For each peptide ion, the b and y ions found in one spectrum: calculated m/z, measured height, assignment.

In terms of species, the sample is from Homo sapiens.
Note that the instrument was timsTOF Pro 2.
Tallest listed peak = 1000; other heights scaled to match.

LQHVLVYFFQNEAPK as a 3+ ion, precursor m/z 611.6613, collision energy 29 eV
m/z 572.2771 height 1000 assignment y9^2, m/z 796.4170 height 940 assignment y13^2, m/z 759.8906 height 888 assignment b12^2, m/z 690.4297 height 791 assignment b6, m/z 591.3613 height 754 assignment b5, m/z 1143.5470 height 739 assignment y9,
m/z 833.4152 height 716 assignment y7, m/z 853.4930 height 694 assignment b7, m/z 417.2112 height 679 assignment y7^2, m/z 686.3468 height 664 assignment y6, m/z 1000.5615 height 627 assignment b8, m/z 490.7455 height 515 assignment y8^2,
m/z 315.2027 height 500 assignment y3, m/z 1147.6299 height 440 assignment b9, m/z 558.2882 height 425 assignment y5, m/z 478.2773 height 410 assignment b4, m/z 500.7844 height 336 assignment b8^2, m/z 980.4836 height 328 assignment y8,
m/z 678.3533 height 67 assignment y11^2

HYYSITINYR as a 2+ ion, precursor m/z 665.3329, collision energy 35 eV
m/z 301.1295 height 1000 assignment b2, m/z 866.4730 height 641 assignment y7, m/z 452.2252 height 587 assignment y3, m/z 1029.5364 height 575 assignment y8, m/z 666.3569 height 469 assignment y5, m/z 1192.5997 height 425 assignment y9,
m/z 551.2249 height 398 assignment b4, m/z 1155.5470 height 245 assignment b9, m/z 464.1928 height 243 assignment b3, m/z 565.3093 height 183 assignment y4, m/z 765.3566 height 168 assignment b6, m/z 878.4407 height 164 assignment b7,
m/z 338.1823 height 158 assignment y2, m/z 664.3090 height 158 assignment b5, m/z 779.4410 height 129 assignment y6, m/z 992.4836 height 122 assignment b8

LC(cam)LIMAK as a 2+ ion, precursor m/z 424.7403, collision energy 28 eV
m/z 274.1220 height 1000 assignment b2, m/z 575.3585 height 953 assignment y5, m/z 349.1904 height 947 assignment y3, m/z 462.2745 height 854 assignment y4, m/z 735.3892 height 680 assignment y6, m/z 218.1499 height 646 assignment y2,
m/z 387.2061 height 613 assignment b3

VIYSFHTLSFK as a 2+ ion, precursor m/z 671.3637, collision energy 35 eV
m/z 966.5043 height 1000 assignment y8, m/z 1195.6146 height 642 assignment b10, m/z 879.4723 height 595 assignment y7, m/z 732.4039 height 549 assignment y6, m/z 494.2973 height 497 assignment y4, m/z 848.4301 height 491 assignment b7,
m/z 1129.5676 height 451 assignment y9, m/z 381.2133 height 445 assignment y3, m/z 747.3824 height 439 assignment b6, m/z 1048.5463 height 428 assignment b9, m/z 376.2231 height 399 assignment b3, m/z 595.3450 height 393 assignment y5,
m/z 961.5142 height 266 assignment b8

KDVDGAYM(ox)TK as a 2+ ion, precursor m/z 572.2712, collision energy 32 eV
m/z 558.2592 height 1000 assignment y4, m/z 395.1959 height 956 assignment y3, m/z 586.2831 height 879 assignment b6, m/z 248.1605 height 786 assignment y2, m/z 686.3178 height 769 assignment y6, m/z 801.3447 height 687 assignment y7,
m/z 900.4131 height 643 assignment y8, m/z 343.1976 height 626 assignment b3, m/z 896.3818 height 621 assignment b8, m/z 1015.4401 height 599 assignment y9, m/z 458.2245 height 549 assignment b4, m/z 244.1292 height 544 assignment b2,
m/z 997.4295 height 527 assignment b9, m/z 629.2963 height 489 assignment y5, m/z 749.3464 height 379 assignment b7

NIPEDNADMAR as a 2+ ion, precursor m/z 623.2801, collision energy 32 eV
m/z 569.2566 height 1000 assignment b5, m/z 563.2606 height 873 assignment y5, m/z 677.3035 height 716 assignment y6, m/z 792.3305 height 674 assignment y7, m/z 1018.4258 height 546 assignment y9, m/z 1000.4041 height 411 assignment b9,
m/z 921.3730 height 163 assignment y8

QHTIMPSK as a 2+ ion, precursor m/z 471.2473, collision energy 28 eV
m/z 462.2381 height 1000 assignment y4, m/z 611.2970 height 695 assignment b5, m/z 331.1976 height 665 assignment y3, m/z 676.3698 height 635 assignment y6, m/z 480.2565 height 533 assignment b4, m/z 575.3221 height 533 assignment y5,
m/z 708.3497 height 527 assignment b6, m/z 795.3818 height 431 assignment b7, m/z 813.4287 height 305 assignment y7

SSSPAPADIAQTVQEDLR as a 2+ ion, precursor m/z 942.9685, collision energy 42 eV
m/z 660.3311 height 1000 assignment y5, m/z 860.4472 height 834 assignment y7, m/z 359.1561 height 812 assignment b4, m/z 403.2299 height 692 assignment y3, m/z 1059.5430 height 669 assignment y9, m/z 897.4312 height 639 assignment b10,
m/z 1287.6539 height 631 assignment y11, m/z 1225.6060 height 624 assignment b13, m/z 1172.6270 height 617 assignment y10, m/z 1025.4899 height 586 assignment b11, m/z 759.3995 height 571 assignment y6, m/z 430.1932 height 444 assignment b5,
m/z 826.3941 height 406 assignment b9, m/z 598.2831 height 286 assignment b7, m/z 988.5058 height 135 assignment y8

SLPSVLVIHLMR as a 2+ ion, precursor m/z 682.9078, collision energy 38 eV
m/z 669.3865 height 1000 assignment y5, m/z 768.4549 height 896 assignment y6, m/z 881.5389 height 831 assignment y7, m/z 556.3024 height 546 assignment y4, m/z 419.2435 height 536 assignment y3, m/z 1164.6921 height 530 assignment y10,
m/z 980.6074 height 492 assignment y8, m/z 597.3607 height 475 assignment b6, m/z 306.1594 height 470 assignment y2, m/z 1067.6394 height 394 assignment y9

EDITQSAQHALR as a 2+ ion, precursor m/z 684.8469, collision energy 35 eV
m/z 459.2086 height 1000 assignment b4, m/z 782.4268 height 702 assignment y7, m/z 496.2990 height 662 assignment y4, m/z 359.2401 height 642 assignment y3, m/z 288.2030 height 515 assignment y2, m/z 1011.5330 height 490 assignment y9,
m/z 245.0768 height 485 assignment b2, m/z 358.1609 height 429 assignment b3, m/z 1010.4537 height 424 assignment b9, m/z 910.4854 height 419 assignment y8, m/z 624.3576 height 384 assignment y5, m/z 695.3947 height 384 assignment y6,
m/z 587.2672 height 303 assignment b5

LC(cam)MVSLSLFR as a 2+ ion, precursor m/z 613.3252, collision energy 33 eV
m/z 821.4880 height 1000 assignment y7, m/z 722.4196 height 867 assignment y6, m/z 1112.5591 height 829 assignment y9, m/z 635.3875 height 819 assignment y5, m/z 274.1220 height 810 assignment b2, m/z 405.1625 height 791 assignment b3,
m/z 952.5284 height 743 assignment y8

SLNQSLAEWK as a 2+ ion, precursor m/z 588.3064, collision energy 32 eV
m/z 861.4465 height 1000 assignment y7, m/z 733.3879 height 955 assignment y6, m/z 462.2347 height 729 assignment y3, m/z 533.2719 height 703 assignment y4, m/z 975.4894 height 690 assignment y8, m/z 333.1921 height 542 assignment y2,
m/z 530.2569 height 342 assignment b5, m/z 646.3559 height 290 assignment y5

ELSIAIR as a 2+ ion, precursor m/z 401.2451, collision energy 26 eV
m/z 359.2401 height 1000 assignment y3, m/z 559.3562 height 913 assignment y5, m/z 472.3242 height 593 assignment y4, m/z 243.1339 height 404 assignment b2, m/z 288.2030 height 390 assignment y2, m/z 330.1660 height 203 assignment b3,
m/z 672.4403 height 155 assignment y6